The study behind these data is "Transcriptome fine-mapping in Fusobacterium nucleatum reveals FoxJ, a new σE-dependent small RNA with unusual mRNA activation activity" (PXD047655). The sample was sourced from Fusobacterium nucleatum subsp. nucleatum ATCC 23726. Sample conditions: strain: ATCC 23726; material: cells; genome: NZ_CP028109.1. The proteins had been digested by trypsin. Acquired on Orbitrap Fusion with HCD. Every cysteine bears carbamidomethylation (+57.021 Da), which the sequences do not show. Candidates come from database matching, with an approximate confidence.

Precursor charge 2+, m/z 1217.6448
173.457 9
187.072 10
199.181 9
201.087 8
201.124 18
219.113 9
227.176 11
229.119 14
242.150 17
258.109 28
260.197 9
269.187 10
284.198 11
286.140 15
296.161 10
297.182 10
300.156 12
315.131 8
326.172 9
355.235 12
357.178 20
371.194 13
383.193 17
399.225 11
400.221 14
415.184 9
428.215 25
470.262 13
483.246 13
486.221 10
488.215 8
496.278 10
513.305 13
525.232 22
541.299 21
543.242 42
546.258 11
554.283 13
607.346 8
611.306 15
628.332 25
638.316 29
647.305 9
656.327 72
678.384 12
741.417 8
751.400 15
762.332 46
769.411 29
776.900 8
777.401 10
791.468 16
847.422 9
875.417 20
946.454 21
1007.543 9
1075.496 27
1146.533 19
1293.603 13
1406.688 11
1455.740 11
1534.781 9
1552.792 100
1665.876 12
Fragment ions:
ion	m/z
int GE	187.072
int LI-CO	199.181
int EA	201.087
a2	201.124
int AF	219.113
int LI	227.176
b2	229.119
int AGL	242.150
int GEA	258.109
y2	260.197
int GLI	284.198
b3	286.140
int PPT	296.161
int IGE	300.156
int GEAG	315.131
int AGLI	355.235
int IGEA	371.194
int PPTS	383.193
b4	415.184
b5	486.221
b6-H2O	525.232
b6	543.242
int PPTSY	546.258
y5	607.346
a7	628.332
b7-H2O	638.316
int PPTSYT	647.305
b7	656.327
y6	678.384
a8	741.417
b8-H2O	751.400
b8	769.411
y14++	776.900
y14++ iso1	777.401
y7	791.468
y9	1007.543
y13	1455.740
y14-H2O	1534.781
y14	1552.792
y15	1665.876
Match: DIGEAGLIIPPTSYTDLAEAFLK
Confidence: very high
PTMs: none; Theoretical neutral mass: 2433.2679 Da; Share of listed intensity explained: 65%; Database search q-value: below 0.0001; From protein: Glycosyltransferase, group 1 family protein (HMPREF0397_0702, D5RBW7); Residues: 410-432; Protein's organism: Fusobacterium nucleatum